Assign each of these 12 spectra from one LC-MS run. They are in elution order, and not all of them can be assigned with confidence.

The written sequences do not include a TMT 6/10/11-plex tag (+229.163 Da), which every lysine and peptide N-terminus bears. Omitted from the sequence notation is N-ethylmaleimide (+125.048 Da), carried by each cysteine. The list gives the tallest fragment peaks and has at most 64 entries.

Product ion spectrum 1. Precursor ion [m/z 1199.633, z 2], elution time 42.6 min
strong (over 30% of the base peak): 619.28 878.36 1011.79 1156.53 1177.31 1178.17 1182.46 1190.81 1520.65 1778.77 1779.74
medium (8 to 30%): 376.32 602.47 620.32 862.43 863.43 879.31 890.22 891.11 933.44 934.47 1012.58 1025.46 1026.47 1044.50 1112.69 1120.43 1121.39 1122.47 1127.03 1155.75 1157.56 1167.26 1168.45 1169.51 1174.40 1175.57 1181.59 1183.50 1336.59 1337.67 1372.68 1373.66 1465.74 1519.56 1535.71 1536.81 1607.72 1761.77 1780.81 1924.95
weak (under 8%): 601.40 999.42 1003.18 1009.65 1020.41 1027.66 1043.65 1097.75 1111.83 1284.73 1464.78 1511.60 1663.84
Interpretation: FSREEFPTLQAAGDQDK via the M+1 peak - confident
Mods: only the fixed ones
Formula: C100[13C]8H167N25[15N]2O34
Intensity explained: 36%
Taxon: Mus musculus
Peaks accounted for:
mz,ion
1011.79,b(16)++
878.36,b(5)
1778.77,b(14)
619.28,y(3)
376.32,y(1)
1372.68,y(11)
1373.66,y(11) M+1
1122.47,b(7)
1336.59,b(9)
1025.46,b(6)
933.44,y(7)
862.43,y(6)
620.32,b(3)
1337.67,b(9) M+1
879.31,b(5) M+1
1044.50,y(8)-NH3
863.43,y(6) M+1
1536.81,b(11) M+1
1535.71,b(11)
1174.40,y(9)
934.47,y(7) M+1
1761.77,b(14)-NH3
601.40,y(3)-H2O
1464.78,b(10)
1043.65,y(8)-H2O
1663.84,b(13)

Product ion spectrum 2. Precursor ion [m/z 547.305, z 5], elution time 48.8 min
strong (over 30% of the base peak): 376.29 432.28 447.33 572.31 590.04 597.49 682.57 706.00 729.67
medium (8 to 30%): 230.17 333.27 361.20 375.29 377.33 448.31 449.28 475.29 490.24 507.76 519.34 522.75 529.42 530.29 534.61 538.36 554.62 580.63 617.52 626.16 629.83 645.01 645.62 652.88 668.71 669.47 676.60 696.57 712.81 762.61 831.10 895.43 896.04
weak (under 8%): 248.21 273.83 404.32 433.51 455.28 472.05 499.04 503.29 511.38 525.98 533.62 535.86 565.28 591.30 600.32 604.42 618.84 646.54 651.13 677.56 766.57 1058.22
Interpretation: HLVSAELEVRPAEEPCAVAK via the M+1 peak - confident
Mods: only the fixed ones
Formula: C115[13C]8H201N29[15N]2O36S
Intensity explained: 44%
Taxon: Mus musculus
Peaks accounted for:
mz,ion
447.33,y(2)
729.67,b(17)+++
376.29,y(1)
682.57,b(10)++
706.00,b(16)+++
597.49,b(14)+++
529.42,y(3)-NH3
831.10,b(13)++
895.43,b(14)++
448.31,y(2) M+1
490.24,b(7)++
762.61,b(18)+++ or y(11)++
554.62,b(13)+++ or b(8)++
530.29,y(3)-NH3 M+1
629.83,b(15)+++
617.52,y(4)
604.42,b(9)++
273.83,y(3)++
600.32,y(4)-NH3
1058.22,b(16)++
766.57,b(12)++
472.05,y(6)++

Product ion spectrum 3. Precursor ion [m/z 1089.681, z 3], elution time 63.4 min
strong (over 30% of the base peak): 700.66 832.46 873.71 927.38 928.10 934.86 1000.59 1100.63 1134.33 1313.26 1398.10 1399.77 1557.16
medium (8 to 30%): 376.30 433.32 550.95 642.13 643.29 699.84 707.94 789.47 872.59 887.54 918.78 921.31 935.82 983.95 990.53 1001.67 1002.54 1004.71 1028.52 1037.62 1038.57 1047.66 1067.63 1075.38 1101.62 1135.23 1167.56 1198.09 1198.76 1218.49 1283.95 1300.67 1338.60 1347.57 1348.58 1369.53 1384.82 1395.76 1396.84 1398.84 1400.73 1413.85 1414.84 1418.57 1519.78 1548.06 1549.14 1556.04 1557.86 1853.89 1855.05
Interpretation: IKGDLDISIPKPEGDLKGPK via the M+1 peak - confident
Mods: only the fixed ones
Formula: C135[13C]20H262N29[15N]5O40
Intensity explained: 39%
Taxon: Mus musculus
Peaks accounted for:
mz,ion
927.38,y(11)++
1100.63,b(6)
700.66,b(2)
934.86,b(11)++
1000.59,y(5)
1283.95,y(18)++
1101.62,b(6) M+1
1198.09,y(16)++
1398.84,y(9)
1413.85,b(9)
1414.84,b(9) M+1
872.59,b(4)
1395.76,b(9)-H2O
1047.66,b(13)++
1001.67,y(5) M+1
699.84,y(9)++
550.95,b(6)++
983.95,y(12)++
1067.63,b(14)-NH3++ or b(14)-H2O++
1300.67,b(8)
707.94,b(9)++
376.30,y(1)
887.54,y(4)

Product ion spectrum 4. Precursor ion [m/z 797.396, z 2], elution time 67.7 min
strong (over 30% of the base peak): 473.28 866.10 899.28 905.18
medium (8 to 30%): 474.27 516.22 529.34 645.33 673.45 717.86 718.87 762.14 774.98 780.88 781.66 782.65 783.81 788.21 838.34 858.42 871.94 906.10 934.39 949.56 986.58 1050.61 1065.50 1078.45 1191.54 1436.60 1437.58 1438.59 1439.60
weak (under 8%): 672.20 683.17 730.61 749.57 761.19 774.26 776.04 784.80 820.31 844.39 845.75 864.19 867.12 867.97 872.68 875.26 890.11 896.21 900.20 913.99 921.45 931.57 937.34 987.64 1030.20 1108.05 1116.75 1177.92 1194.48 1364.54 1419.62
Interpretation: GLQ[+0.9840]GSFEELCR - confident
Mods: deamidation on Q3
Formula: C66[13C]4H109N16[15N]O23S
Intensity explained: 20%
Taxon: Mus musculus
Peaks accounted for:
mz,ion
1078.45,b(8)
949.56,b(7)
1065.50,y(8)
645.33,y(4)
1191.54,b(9)
529.34,b(3)
673.45,b(5)
516.22,y(3)
1419.62,b(10)
774.26,y(5)
1194.48,y(9)
931.57,b(7)-H2O
820.31,b(6)
921.45,y(6)

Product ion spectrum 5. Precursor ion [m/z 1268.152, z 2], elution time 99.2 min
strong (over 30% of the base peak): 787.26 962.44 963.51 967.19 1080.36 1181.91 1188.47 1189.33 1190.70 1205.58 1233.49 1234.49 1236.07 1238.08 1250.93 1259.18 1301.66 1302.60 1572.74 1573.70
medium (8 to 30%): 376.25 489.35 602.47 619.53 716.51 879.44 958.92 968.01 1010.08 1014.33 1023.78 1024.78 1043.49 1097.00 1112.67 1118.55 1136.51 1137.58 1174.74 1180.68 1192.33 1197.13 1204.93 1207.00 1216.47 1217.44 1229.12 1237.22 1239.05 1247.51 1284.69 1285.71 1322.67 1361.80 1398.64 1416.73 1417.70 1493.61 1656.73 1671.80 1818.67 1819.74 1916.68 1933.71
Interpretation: LFECDRDQMYYN[+0.9840]LLK - possible; or LFECDRDQMYYNLLK via the M+1 peak - unlikely; or LFECDRDQ[+0.9840]MYYNLLK - unlikely
Taxon: Mus musculus
Peaks accounted for, taking the likeliest candidate:
mz,ion
1233.49,b(7)
962.44,b(5)
1573.70,y(10)
1234.49,b(7) M+1
1302.60,y(8)
787.26,y(10)++
963.51,b(5) M+1
1080.36,b(14)++
1259.18,p-H2O++
1023.78,y(13)++ or b(13)++
376.25,y(1)
1097.00,y(14)++
1933.71,b(12)
1216.47,b(7)-NH3
1217.44,b(7)-NH3 M+1
1043.49,y(6)
1174.74,y(7)
1361.80,b(8)
602.47,y(3)
1671.80,y(11)-NH3
1818.67,b(11)
619.53,b(3)
1118.55,b(6)
1916.68,y(12) or b(12)-NH3
489.35,y(2)

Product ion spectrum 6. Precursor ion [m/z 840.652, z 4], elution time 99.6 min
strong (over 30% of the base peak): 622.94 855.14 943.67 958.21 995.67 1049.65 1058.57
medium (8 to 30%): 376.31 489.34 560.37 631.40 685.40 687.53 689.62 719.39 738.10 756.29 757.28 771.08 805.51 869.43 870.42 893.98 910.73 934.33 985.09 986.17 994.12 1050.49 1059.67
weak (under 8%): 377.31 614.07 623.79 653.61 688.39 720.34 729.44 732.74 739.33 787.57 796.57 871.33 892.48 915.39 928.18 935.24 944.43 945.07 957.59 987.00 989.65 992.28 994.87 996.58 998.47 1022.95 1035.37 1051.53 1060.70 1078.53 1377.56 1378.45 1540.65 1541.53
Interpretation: MTEQPMMCAYCVTEP[+15.9949]SAGSDVAAIK via the M+2 peak - probable
Mods: oxidation on P15
Formula: C137[13C]8H231N31[15N]2O47S5
Intensity explained: 31%
Taxon: Mus musculus
Peaks accounted for:
mz,ion
1049.65,b(14)++
934.33,b(12)++
489.34,y(2)
376.31,y(1)
560.37,y(3)
631.40,y(4)
985.09,b(13)++
771.08,b(10)++
689.62,b(9)++
719.39,b(4)
1377.56,b(9)
1078.53,b(7)
1540.65,b(10)
989.65,y(8)
1378.45,b(9) M+1
1541.53,b(10) M+1
377.31,y(1) M+1
720.34,b(4) M+1

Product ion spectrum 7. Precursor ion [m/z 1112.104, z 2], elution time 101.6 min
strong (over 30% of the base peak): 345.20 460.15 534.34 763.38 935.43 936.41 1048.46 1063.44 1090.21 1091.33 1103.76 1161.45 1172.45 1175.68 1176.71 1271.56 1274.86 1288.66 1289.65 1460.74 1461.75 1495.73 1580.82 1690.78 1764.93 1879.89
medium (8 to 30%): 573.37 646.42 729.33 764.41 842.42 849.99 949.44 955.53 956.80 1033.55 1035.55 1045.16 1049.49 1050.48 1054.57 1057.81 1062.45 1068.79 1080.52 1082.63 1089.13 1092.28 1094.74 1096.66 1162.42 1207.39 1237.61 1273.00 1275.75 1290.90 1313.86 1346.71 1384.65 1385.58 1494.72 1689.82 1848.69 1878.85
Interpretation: N[+0.9840]DLGVGYLLLGDNDSAK - confident
Mods: deamidation on N1
Formula: C92[13C]8H161N21[15N]2O33
Intensity explained: 37%
Taxon: Mus musculus
Peaks accounted for:
mz,ion
935.43,y(7)
534.34,y(3)
763.38,y(5)
936.41,y(7) M+1
345.20,b(1)
1460.74,b(12)
1048.46,y(8)
1274.86,y(10)
460.15,b(2)
1288.66,b(10)
1161.45,y(9)
1175.68,b(9)
1049.49,y(8) M+1
1162.42,y(9) M+1
764.41,y(5) M+1
1878.85,y(16)
1062.45,b(8)
949.44,b(7)
729.33,b(5)
1275.75,y(10) M+1
573.37,b(3)
1494.72,y(12)
1689.82,b(14)

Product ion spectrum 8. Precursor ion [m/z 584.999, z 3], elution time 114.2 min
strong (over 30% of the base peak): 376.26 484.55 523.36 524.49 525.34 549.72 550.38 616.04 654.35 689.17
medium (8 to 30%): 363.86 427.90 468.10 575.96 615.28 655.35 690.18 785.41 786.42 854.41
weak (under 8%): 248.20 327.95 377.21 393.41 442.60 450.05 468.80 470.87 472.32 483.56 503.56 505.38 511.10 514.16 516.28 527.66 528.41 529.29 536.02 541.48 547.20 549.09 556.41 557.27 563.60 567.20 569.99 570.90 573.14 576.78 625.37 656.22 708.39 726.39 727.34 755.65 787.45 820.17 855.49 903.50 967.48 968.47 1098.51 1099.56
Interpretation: NPWVQIMMFK via the M+1 peak - confident
Mods: only the fixed ones
Formula: C77[13C]8H132N16[15N]2O17S2
Intensity explained: 52%
Taxon: Mus musculus
Peaks accounted for:
mz,ion
484.55,b(6)++
689.17,b(9)++
523.36,y(2)
549.72,b(7)++
654.35,y(3)
376.26,y(1)
615.28,b(8)++
655.35,y(3) M+1
785.41,y(4)
854.41,b(5)
427.90,b(5)++
363.86,b(4)++
967.48,b(6)
855.49,b(5) M+1
377.21,y(1) M+1
726.39,b(4)
1098.51,b(7)
727.34,b(4) M+1
708.39,b(4)-H2O

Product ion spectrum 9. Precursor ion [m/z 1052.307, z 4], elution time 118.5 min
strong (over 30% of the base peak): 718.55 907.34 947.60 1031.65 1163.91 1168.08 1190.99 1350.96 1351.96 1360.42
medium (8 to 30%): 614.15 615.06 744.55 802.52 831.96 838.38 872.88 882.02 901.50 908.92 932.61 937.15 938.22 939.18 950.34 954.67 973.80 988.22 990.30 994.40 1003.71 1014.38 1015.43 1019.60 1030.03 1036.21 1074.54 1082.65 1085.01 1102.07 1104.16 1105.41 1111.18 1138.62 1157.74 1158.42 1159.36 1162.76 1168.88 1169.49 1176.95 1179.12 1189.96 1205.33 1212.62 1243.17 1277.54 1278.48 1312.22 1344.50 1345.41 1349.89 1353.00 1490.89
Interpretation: FILDGWHEMEPENPLFQPSPSMNNLVAQKK + a sodium ion in place of a proton (+21.982 Da) (site open) - possible
Peaks accounted for:
mz,ion
1163.91,y(26)+++
1360.42,y(20)++
907.34,y(20)+++
718.55,b(4)
1031.65,y(5)
1168.08,b(17)++
1179.12,y(17)++
932.61,y(4)
1104.16,b(16)++
744.55,b(10)++

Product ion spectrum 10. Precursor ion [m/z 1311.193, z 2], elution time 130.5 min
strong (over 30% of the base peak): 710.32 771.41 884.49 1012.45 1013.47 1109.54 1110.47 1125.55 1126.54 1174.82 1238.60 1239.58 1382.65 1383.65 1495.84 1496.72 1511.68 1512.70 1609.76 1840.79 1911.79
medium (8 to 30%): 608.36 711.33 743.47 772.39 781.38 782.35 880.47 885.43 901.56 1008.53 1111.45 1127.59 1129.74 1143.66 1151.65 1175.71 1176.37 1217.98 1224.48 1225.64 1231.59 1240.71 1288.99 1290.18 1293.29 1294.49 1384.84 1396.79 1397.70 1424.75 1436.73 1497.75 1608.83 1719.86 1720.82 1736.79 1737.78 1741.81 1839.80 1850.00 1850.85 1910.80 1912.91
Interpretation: YSQYLQLLASDTQVAPCLPR via the M+1 peak - probable
Mods: only the fixed ones
Formula: C115[13C]4H187N28[15N]O35S
Intensity explained: 53%
Taxon: Mus musculus
Peaks accounted for:
mz,ion
1109.54,y(9)
1125.55,b(7)
1238.60,b(8)
710.32,y(5)
1239.58,b(8) M+1
1012.45,b(6)
1512.70,b(11) M+1
1382.65,y(12)
1511.68,b(11)
884.49,b(5)
1126.54,b(7) M+1
771.41,b(4)
1495.84,y(13)
711.33,y(5) M+1
1910.80,b(15)
781.38,y(6)
608.36,b(3)
1608.83,y(14)
772.39,b(4) M+1
880.47,y(7)
743.47,a(4)
1224.48,y(10)
1736.79,y(15)
1839.80,b(14)
1719.86,y(15)-NH3
885.43,b(5) M+1
1850.00,y(16)
1008.53,y(8)
1396.79,b(10)
1720.82,y(15)-NH3 M+1

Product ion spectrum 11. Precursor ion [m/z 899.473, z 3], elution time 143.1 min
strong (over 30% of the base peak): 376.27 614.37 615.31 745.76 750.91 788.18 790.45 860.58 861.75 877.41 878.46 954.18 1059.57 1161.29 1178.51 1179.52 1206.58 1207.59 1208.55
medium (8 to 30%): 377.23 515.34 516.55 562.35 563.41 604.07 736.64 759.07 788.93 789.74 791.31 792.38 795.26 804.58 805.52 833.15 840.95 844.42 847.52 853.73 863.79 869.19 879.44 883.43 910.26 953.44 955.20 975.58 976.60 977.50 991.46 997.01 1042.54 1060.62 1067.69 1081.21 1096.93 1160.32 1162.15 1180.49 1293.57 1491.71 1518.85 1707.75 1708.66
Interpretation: DAVVPSGGFFPTIGMLSCGEK via the M+1 peak - probable
Mods: only the fixed ones
Formula: C116[13C]8H193N25[15N]2O35S2
Intensity explained: 45%
Taxon: Mus musculus
Peaks accounted for:
mz,ion
614.37,b(4)
877.41,y(5)
1206.58,b(10)
745.76,y(11)++
878.46,y(5) M+1
1178.51,y(8)
615.31,b(4) M+1
1179.52,y(8) M+1
790.45,y(4)
788.18,b(14)++
376.27,y(1)
1059.57,b(9)
562.35,y(3)
910.26,b(16)++
1060.62,b(9) M+1
515.34,b(3)
1067.69,b(18)++
953.44,b(17)++
604.07,b(10)++
853.73,b(15)++
883.43,y(13)-H2O++
844.42,b(15)-H2O++

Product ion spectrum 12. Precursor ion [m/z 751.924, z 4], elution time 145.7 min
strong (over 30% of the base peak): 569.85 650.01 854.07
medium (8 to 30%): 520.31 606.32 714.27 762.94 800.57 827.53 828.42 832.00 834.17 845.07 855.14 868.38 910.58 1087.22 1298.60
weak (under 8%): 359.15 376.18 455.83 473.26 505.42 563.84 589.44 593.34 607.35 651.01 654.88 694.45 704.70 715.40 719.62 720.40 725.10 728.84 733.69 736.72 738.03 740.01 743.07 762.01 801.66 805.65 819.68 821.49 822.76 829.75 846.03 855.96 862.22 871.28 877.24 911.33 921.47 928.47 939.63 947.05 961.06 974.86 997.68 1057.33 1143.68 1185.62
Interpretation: unidentified

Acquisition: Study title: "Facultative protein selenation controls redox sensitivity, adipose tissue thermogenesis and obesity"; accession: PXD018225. The sample is from Mus musculus. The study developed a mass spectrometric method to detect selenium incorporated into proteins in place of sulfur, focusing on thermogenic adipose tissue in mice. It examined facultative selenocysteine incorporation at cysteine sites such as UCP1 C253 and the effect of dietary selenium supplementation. For digestion, trypsin was used. Acquired on LTQ Orbitrap Velos with CID. Fragments were measured at unit resolution, so match them within 0.5 m/z.